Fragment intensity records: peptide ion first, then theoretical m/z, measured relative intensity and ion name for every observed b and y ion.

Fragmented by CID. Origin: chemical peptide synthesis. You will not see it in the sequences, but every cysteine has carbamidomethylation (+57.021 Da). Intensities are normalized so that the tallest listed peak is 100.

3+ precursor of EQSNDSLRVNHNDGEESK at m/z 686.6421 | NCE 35
• m_z 234.1448 | h 29 | annotation y2
• m_z 258.1085 | h 2 | annotation b2
• m_z 345.1405 | h 7 | annotation b3
• m_z 363.1874 | h 5 | annotation y3
• m_z 458.1938 | h 14 | annotation y8 2+
• m_z 515.2152 | h 7 | annotation y9 2+
• m_z 549.2515 | h 17 | annotation y5
• m_z 564.7495 | h 5 | annotation y10 2+
• m_z 572.2731 | h 10 | annotation b10 2+
• m_z 574.2103 | h 5 | annotation b5
• m_z 640.8026 | h 10 | annotation b11 2+
• m_z 642.8000 | h 26 | annotation y11 2+
• m_z 661.2424 | h 5 | annotation b6
• m_z 664.2784 | h 24 | annotation y6
• m_z 697.8240 | h 2 | annotation b12 2+
• m_z 699.3420 | h 19 | annotation y12 2+
• m_z 742.8580 | h 36 | annotation y13 2+
• m_z 755.3375 | h 5 | annotation b13 2+
• m_z 778.3214 | h 21 | annotation y7
• m_z 800.3715 | h 26 | annotation y14 2+
• m_z 848.3695 | h 10 | annotation b15 2+
• m_z 857.3930 | h 14 | annotation y15 2+
• m_z 900.9090 | h 100 | annotation y16 2+
• m_z 912.8908 | h 26 | annotation b16 2+
• m_z 915.3802 | h 10 | annotation y8
• m_z 956.4068 | h 14 | annotation b17 2+
• m_z 1029.4232 | h 5 | annotation y9

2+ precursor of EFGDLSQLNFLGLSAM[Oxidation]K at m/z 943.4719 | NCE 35
• m_z 294.1482 | h 3 | annotation y2
• m_z 365.1853 | h 8 | annotation y3
• m_z 449.1667 | h 2 | annotation b4
• m_z 452.2173 | h 54 | annotation y4
• m_z 562.2507 | h 8 | annotation b5
• m_z 565.3014 | h 11 | annotation y5
• m_z 622.3229 | h 92 | annotation y6
• m_z 649.2828 | h 5 | annotation b6
• m_z 662.8501 | h 3 | annotation y12 2+
• m_z 719.3922 | h 5 | annotation y13 2+
• m_z 735.4069 | h 42 | annotation y7
• m_z 777.3414 | h 10 | annotation b7
• m_z 805.4163 | h 12 | annotation y15 2+
• m_z 878.9506 | h 2 | annotation y16 2+
• m_z 882.4753 | h 44 | annotation y8
• m_z 890.4254 | h 24 | annotation b8
• m_z 996.5182 | h 100 | annotation y9
• m_z 1004.4683 | h 9 | annotation b9
• m_z 1109.6023 | h 63 | annotation y10
• m_z 1151.5367 | h 13 | annotation b10
• m_z 1237.6609 | h 38 | annotation y11
• m_z 1264.6208 | h 29 | annotation b11
• m_z 1321.6423 | h 6 | annotation b12
• m_z 1324.6930 | h 70 | annotation y12
• m_z 1434.7263 | h 34 | annotation b13
• m_z 1437.7770 | h 12 | annotation y13
• m_z 1521.7584 | h 7 | annotation b14
• m_z 1552.8040 | h 2 | annotation y14
• m_z 1592.7955 | h 4 | annotation b15
• m_z 1609.8254 | h 3 | annotation y15
• m_z 1739.8309 | h 5 | annotation b16

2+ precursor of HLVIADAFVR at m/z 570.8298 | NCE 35
• m_z 175.1190 | h 1 | annotation y1
• m_z 251.1503 | h 44 | annotation b2
• m_z 304.1635 | h 1 | annotation y5 2+
• m_z 350.2187 | h 15 | annotation b3
• m_z 421.2558 | h 1 | annotation y3
• m_z 463.3027 | h 10 | annotation b4
• m_z 492.2929 | h 17 | annotation y4
• m_z 534.3398 | h 6 | annotation b5
• m_z 607.3198 | h 7 | annotation y5
• m_z 649.3668 | h 14 | annotation b6
• m_z 678.3569 | h 18 | annotation y6
• m_z 720.4039 | h 2 | annotation b7
• m_z 791.4410 | h 48 | annotation y7
• m_z 867.4723 | h 2 | annotation b8
• m_z 890.5094 | h 100 | annotation y8
• m_z 966.5407 | h 2 | annotation b9
• m_z 1003.5935 | h 14 | annotation y9

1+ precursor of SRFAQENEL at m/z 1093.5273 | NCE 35
• m_z 375.1874 | h 3 | annotation y3
• m_z 391.2088 | h 7 | annotation b3
• m_z 462.2459 | h 8 | annotation b4
• m_z 590.3045 | h 20 | annotation b5
• m_z 632.2886 | h 3 | annotation y5
• m_z 703.3257 | h 3 | annotation y6
• m_z 719.3471 | h 89 | annotation b6
• m_z 833.3900 | h 34 | annotation b7
• m_z 850.3941 | h 5 | annotation y7
• m_z 962.4326 | h 100 | annotation b8
• m_z 1006.4952 | h 5 | annotation y8

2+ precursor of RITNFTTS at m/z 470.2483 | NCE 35
• m_z 207.0975 | h 40 | annotation y2
• m_z 308.1452 | h 13 | annotation y3
• m_z 367.2032 | h 10 | annotation b6 2+
• m_z 417.7271 | h 50 | annotation b7 2+
• m_z 455.2137 | h 13 | annotation y4
• m_z 485.2831 | h 13 | annotation b4
• m_z 632.3515 | h 40 | annotation b5
• m_z 733.3992 | h 100 | annotation b6
• m_z 834.4468 | h 40 | annotation b7

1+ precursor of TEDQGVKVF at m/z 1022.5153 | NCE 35
• m_z 346.1245 | h 2 | annotation b3
• m_z 393.2496 | h 9 | annotation y3
• m_z 474.1831 | h 2 | annotation b4
• m_z 492.3181 | h 2 | annotation y4
• m_z 531.2045 | h 4 | annotation b5
• m_z 549.3395 | h 4 | annotation y5
• m_z 630.2729 | h 21 | annotation b6
• m_z 677.3981 | h 6 | annotation y6
• m_z 758.3679 | h 10 | annotation b7
• m_z 792.4250 | h 12 | annotation y7
• m_z 857.4363 | h 100 | annotation b8

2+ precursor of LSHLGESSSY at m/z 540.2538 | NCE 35
• m_z 182.0812 | h 54 | annotation y1
• m_z 201.1234 | h 3 | annotation b2
• m_z 269.1132 | h 43 | annotation y2
• m_z 338.1823 | h 11 | annotation b3
• m_z 356.1452 | h 9 | annotation y3
• m_z 362.6848 | h 1 | annotation b7 2+
• m_z 406.2009 | h 2 | annotation b8 2+
• m_z 443.1772 | h 18 | annotation y4
• m_z 449.7169 | h 31 | annotation b9 2+
• m_z 451.2664 | h 10 | annotation b4
• m_z 508.2878 | h 13 | annotation b5
• m_z 572.2198 | h 2 | annotation y5
• m_z 629.2413 | h 7 | annotation y6
• m_z 637.3304 | h 41 | annotation b6
• m_z 724.3624 | h 27 | annotation b7
• m_z 742.3254 | h 10 | annotation y7
• m_z 811.3945 | h 39 | annotation b8
• m_z 879.3843 | h 11 | annotation y8
• m_z 898.4265 | h 100 | annotation b9

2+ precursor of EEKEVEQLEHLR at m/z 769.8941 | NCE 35
• m_z 288.2030 | h 17 | annotation y2
• m_z 425.2619 | h 50 | annotation y3
• m_z 516.2300 | h 8 | annotation b4
• m_z 554.3045 | h 67 | annotation y4
• m_z 576.8040 | h 17 | annotation y9 2+
• m_z 615.2985 | h 17 | annotation b5
• m_z 626.2962 | h 8 | annotation b10 2+
• m_z 640.8515 | h 67 | annotation y10 2+
• m_z 667.3886 | h 50 | annotation y5
• m_z 705.3728 | h 100 | annotation y11 2+
• m_z 744.3410 | h 17 | annotation b6
• m_z 795.4471 | h 67 | annotation y6
• m_z 924.4897 | h 100 | annotation y7
• m_z 985.4836 | h 25 | annotation b8
• m_z 1023.5582 | h 100 | annotation y8
• m_z 1114.5262 | h 25 | annotation b9
• m_z 1152.6007 | h 75 | annotation y9
• m_z 1251.5852 | h 17 | annotation b10
• m_z 1364.6692 | h 33 | annotation b11

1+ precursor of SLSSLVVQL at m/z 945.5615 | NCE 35
• m_z 288.1554 | h 2 | annotation b3
• m_z 359.2289 | h 7 | annotation y3
• m_z 458.2973 | h 12 | annotation y4
• m_z 488.2715 | h 15 | annotation b5
• m_z 571.3813 | h 5 | annotation y5
• m_z 587.3399 | h 88 | annotation b6
• m_z 658.4134 | h 20 | annotation y6
• m_z 686.4083 | h 100 | annotation b7
• m_z 745.4454 | h 10 | annotation y7
• m_z 814.4669 | h 78 | annotation b8

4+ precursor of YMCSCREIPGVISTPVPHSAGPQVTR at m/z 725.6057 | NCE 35
• m_z 295.1111 | h 1 | annotation b2
• m_z 455.1417 | h 3 | annotation b3
• m_z 494.1777 | h 7 | annotation b7 2+
• m_z 516.2827 | h 3 | annotation y15 3+
• m_z 525.2780 | h 12 | annotation y10 2+
• m_z 542.1738 | h 4 | annotation b4
• m_z 550.7197 | h 27 | annotation b8 2+
• m_z 599.2461 | h 5 | annotation b9 2+
• m_z 600.3464 | h 37 | annotation y5
• m_z 623.3386 | h 29 | annotation y12 2+
• m_z 627.7568 | h 3 | annotation b10 2+
• m_z 638.3583 | h 2 | annotation y19 3+
• m_z 657.3679 | h 3 | annotation y6
• m_z 673.8624 | h 15 | annotation y13 2+
• m_z 677.2911 | h 37 | annotation b11 2+
• m_z 681.3725 | h 1 | annotation y20 3+
• m_z 695.6620 | h 1 | annotation b18 3+
• m_z 702.2044 | h 2 | annotation b5
• m_z 717.3784 | h 30 | annotation y14 2+
• m_z 733.8331 | h 2 | annotation b12 2+
• m_z 773.9205 | h 44 | annotation y15 2+
• m_z 777.3491 | h 7 | annotation b13 2+
• m_z 815.4370 | h 9 | annotation y8
• m_z 823.4547 | h 6 | annotation y16 2+
• m_z 827.8729 | h 5 | annotation b14 2+
• m_z 851.9654 | h 11 | annotation y17 2+
• m_z 858.3055 | h 2 | annotation b6
• m_z 869.1039 | h 43 | annotation y24 3+
• m_z 900.4918 | h 100 | annotation y18 2+
• m_z 909.1013 | h 1 | annotation b25 3+
• m_z 912.7841 | h 2 | annotation y25 3+
• m_z 925.9335 | h 1 | annotation b16 2+
• m_z 987.3481 | h 4 | annotation b7
• m_z 1049.5487 | h 4 | annotation y10
• m_z 1100.4321 | h 34 | annotation b8
• m_z 1245.6698 | h 1 | annotation y12

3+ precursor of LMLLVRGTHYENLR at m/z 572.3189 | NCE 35
• m_z 245.1318 | h 9 | annotation b2
• m_z 358.2159 | h 4 | annotation b3
• m_z 402.2459 | h 3 | annotation y3
• m_z 416.2090 | h 5 | annotation y6 2+
• m_z 442.7729 | h 3 | annotation b8 2+
• m_z 471.3000 | h 1 | annotation b4
• m_z 495.2436 | h 2 | annotation y8 2+
• m_z 511.3024 | h 7 | annotation b9 2+
• m_z 531.2885 | h 7 | annotation y4
• m_z 592.8340 | h 2 | annotation b10 2+
• m_z 622.8284 | h 14 | annotation y10 2+
• m_z 657.3553 | h 3 | annotation b11 2+
• m_z 679.3704 | h 44 | annotation y11 2+
• m_z 694.3519 | h 13 | annotation y5
• m_z 714.3768 | h 2 | annotation b12 2+
• m_z 726.4695 | h 5 | annotation b6
• m_z 735.9124 | h 100 | annotation y12 2+
• m_z 770.9189 | h 7 | annotation b13 2+
• m_z 801.4327 | h 32 | annotation y13 2+
• m_z 831.4108 | h 2 | annotation y6
• m_z 884.5386 | h 3 | annotation b8